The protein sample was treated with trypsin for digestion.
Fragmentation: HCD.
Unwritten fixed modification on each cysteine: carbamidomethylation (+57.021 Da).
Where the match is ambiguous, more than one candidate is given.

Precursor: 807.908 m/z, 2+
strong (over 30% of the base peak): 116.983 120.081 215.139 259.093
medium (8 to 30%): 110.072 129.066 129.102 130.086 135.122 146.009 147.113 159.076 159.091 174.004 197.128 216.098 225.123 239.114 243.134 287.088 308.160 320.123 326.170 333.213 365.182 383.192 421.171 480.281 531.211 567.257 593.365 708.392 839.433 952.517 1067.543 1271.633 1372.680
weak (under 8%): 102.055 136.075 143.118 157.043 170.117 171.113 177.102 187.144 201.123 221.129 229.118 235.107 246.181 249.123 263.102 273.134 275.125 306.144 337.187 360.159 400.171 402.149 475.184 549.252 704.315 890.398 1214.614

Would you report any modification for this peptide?
The answer is no.

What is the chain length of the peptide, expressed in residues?
A total of 14 residues.

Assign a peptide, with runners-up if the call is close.
* EITGFDLMDLFSVK: secure, 99%

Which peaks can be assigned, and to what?
102.055 is a1; 120.081 is imm F; 129.102 is y1-H2O; 130.086 is y1-NH3; 147.113 is y1; 159.076 is internal TG; 201.123 is internal DL-CO; 215.139 is a2; 225.123 is b2-H2O; 229.118 is internal DL; 235.107 is internal FS; 243.134 is b2; 246.181 is y2; 263.102 is internal FD; 306.144 is internal TGF; 320.123 is internal GFD; 326.170 is b3-H2O; 333.213 is y3; 360.159 is internal DLM; 383.192 is b4-H2O; 421.171 is internal TGFD; 475.184 is internal DLMD; 480.281 is y4; 593.365 is y5; 708.392 is y6; 839.433 is y7; 952.517 is y8; 1067.543 is y9; 1214.614 is y10; 1271.633 is y11; 1372.680 is y12

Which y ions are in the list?
y1, y2, y3, y4, y5, y6, y7, y8, y9, y10, y11 and y12.

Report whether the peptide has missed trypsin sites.
Zero.

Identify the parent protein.
Collagen, type XXII, alpha 1 (Col22a1, E9Q7P1), residues 251 to 264.